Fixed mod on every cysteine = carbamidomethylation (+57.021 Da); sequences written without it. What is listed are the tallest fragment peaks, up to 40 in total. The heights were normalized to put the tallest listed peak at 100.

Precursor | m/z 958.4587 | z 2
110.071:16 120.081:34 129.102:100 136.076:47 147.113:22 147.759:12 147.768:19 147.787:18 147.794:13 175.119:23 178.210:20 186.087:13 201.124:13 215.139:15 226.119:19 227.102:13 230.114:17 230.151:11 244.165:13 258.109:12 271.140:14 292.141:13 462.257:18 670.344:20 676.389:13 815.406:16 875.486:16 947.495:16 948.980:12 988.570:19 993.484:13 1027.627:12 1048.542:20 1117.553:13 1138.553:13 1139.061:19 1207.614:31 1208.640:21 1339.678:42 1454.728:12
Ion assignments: no assignments
Best candidate: no peptide assigned
Neutral mass: 1914.903 Da

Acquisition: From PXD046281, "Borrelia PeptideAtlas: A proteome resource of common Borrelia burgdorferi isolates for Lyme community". The sample analysed here came from Borreliella burgdorferi. Conditions of this sample: run type: fraction series; strain: B31-5A4; extract: total proteome, high pH reversed-phase fractionation; fraction: fraction 8.